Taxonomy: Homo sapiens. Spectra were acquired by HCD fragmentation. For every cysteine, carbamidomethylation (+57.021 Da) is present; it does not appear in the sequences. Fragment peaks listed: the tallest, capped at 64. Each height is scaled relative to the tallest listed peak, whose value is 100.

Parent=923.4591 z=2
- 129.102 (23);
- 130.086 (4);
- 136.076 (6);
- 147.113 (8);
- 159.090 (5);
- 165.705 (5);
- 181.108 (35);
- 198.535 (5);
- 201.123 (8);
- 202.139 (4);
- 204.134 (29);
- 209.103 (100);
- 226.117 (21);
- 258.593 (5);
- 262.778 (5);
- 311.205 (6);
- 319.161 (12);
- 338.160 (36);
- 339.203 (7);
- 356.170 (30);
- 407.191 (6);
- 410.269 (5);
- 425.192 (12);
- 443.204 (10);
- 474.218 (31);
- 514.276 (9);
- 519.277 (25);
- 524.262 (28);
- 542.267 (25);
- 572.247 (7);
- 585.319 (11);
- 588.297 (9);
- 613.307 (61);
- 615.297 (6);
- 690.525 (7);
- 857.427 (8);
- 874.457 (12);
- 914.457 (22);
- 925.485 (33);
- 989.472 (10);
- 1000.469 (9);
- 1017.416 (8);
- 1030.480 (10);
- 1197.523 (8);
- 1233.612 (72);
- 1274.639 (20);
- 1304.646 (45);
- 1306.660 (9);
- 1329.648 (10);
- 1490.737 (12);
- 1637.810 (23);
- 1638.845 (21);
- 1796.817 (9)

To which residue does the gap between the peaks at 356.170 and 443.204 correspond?
The gap amounts to 87.034; the matching residue is serine (S) at residue mass 87.032.

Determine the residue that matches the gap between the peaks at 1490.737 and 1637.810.
A difference of 147.073 is observed; it matches phenylalanine (F), residue mass 147.068.

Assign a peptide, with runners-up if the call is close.
HAFSVAPFDQNLSIDGK (prob. 0.99)

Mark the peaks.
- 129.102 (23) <y1-H2O>;
- 130.086 (4) <y1-NH3>;
- 136.076 (6) <none>;
- 147.113 (8) <y1>;
- 159.090 (5) <none>;
- 165.705 (5) <none>;
- 181.108 (35) <a2>;
- 198.535 (5) <none>;
- 201.123 (8) <internal-LS>;
- 202.139 (4) <none>;
- 204.134 (29) <y2>;
- 209.103 (100) <b2>;
- 226.117 (21) <none>;
- 258.593 (5) <none>;
- 262.778 (5) <none>;
- 311.205 (6) <none>;
- 319.161 (12) <y3>;
- 338.160 (36) <b3-H2O>;
- 339.203 (7) <none>;
- 356.170 (30) <b3>;
- 407.191 (6) <none>;
- 410.269 (5) <none>;
- 425.192 (12) <b4-H2O>;
- 443.204 (10) <b4>;
- 474.218 (31) <none>;
- 514.276 (9) <a5>;
- 519.277 (25) <y5>;
- 524.262 (28) <b5-H2O>;
- 542.267 (25) <b5>;
- 572.247 (7) <none>;
- 585.319 (11) <none>;
- 588.297 (9) <none>;
- 613.307 (61) <b6>;
- 615.297 (6) <none>;
- 690.525 (7) <none>;
- 857.427 (8) <b8>;
- 874.457 (12) <y8>;
- 914.457 (22) <prec-H2O²⁺>;
- 925.485 (33) <none>;
- 989.472 (10) <none>;
- 1000.469 (9) <none>;
- 1017.416 (8) <none>;
- 1030.480 (10) <none>;
- 1197.523 (8) <b11-NH3>;
- 1233.612 (72) <y11>;
- 1274.639 (20) <none>;
- 1304.646 (45) <y12>;
- 1306.660 (9) <none>;
- 1329.648 (10) <none>;
- 1490.737 (12) <y14>;
- 1637.810 (23) <y15>;
- 1638.845 (21) <none>;
- 1796.817 (9) <none>